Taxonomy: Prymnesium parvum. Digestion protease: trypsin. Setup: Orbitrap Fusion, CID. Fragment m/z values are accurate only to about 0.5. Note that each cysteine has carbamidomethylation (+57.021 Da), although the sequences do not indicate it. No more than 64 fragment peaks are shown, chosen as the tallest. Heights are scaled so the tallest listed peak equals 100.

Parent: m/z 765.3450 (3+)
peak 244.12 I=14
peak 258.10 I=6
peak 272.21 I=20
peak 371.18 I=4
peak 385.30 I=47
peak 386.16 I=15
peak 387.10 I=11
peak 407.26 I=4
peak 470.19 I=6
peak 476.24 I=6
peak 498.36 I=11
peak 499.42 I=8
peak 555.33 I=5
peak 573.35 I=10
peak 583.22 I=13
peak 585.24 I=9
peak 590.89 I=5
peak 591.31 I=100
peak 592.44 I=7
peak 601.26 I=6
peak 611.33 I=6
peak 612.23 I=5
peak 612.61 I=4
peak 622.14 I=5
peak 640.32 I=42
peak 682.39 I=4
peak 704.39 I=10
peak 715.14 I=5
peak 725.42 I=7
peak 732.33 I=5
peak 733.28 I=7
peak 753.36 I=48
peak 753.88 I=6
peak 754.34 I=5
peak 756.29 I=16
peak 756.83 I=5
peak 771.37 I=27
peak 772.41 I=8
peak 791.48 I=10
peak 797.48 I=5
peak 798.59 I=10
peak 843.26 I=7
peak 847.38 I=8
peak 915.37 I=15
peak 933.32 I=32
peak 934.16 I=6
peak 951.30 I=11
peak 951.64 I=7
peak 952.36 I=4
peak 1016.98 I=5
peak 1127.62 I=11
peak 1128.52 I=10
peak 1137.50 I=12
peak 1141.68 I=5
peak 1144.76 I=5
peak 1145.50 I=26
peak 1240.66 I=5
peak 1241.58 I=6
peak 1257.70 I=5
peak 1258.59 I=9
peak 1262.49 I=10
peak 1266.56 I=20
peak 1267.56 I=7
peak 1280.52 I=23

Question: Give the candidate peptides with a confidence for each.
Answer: {"SVADDLGIPCEGECSLPSYPK": "confident"}

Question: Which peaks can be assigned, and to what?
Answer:
244.12  y2+
407.26  y3+
591.31  y5+
704.39  y6+
791.48  y7+
951.30  y8+
1137.50  y10+
1266.56  y11+
847.38  y15++
258.10  b3+
601.26  b6+
771.37  b8+
470.19  b5-H2O+
583.22  b6-H2O+
640.32  b7-H2O+
1016.98  b19-H2O++
573.35  y5-H2O+ or a6+
753.36  b8-H2O+ or y13-H2O++
592.44  y5+ 13C
772.41  b8+ 13C
1267.56  y11+ 13C

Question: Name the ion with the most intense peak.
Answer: mz=591.31; ion=y5+; description=the last 5 residues (PSYPK), charge 1+

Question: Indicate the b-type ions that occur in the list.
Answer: b3, b6 and b8.

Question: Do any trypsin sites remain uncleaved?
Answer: None present.